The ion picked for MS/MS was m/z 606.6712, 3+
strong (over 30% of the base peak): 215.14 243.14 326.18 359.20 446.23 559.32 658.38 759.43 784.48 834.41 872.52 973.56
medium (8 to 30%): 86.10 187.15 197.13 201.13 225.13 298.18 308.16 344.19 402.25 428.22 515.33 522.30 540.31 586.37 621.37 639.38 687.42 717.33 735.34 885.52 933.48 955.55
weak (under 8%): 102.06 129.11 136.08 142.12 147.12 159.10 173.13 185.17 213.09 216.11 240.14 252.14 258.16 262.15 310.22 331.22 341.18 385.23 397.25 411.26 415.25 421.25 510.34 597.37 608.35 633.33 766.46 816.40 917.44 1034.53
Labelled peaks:
  331.22 y3
  402.25 y4
  515.33 y5
  586.37 y6
  687.42 y7
  784.48 y8
  885.52 y9
  735.34 b6
  834.41 b7
  933.48 b8
  1034.53 b9
  766.46 y8-H2O
  240.14 b2-H2O
  717.33 b6-H2O
  816.40 b7-H2O
  86.10 immonium L/I
Top hit: KEDQFSVVTPTAIAGVR 99%
Elemental formula: C80H132N22O26
Precursor error: +12.9 ppm
Intensity explained: 21%
Observed mass: 1816.992 Da
Specificity: one end was not made by the enzyme

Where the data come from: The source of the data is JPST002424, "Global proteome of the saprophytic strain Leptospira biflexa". Sample conditions: organism: Leptospira biflexa; strain: serovar Patoc strain Patoc 1 (Paris); fraction: gel section 10. Proteolysis: trypsin. The spectra were recorded on Q Exactive.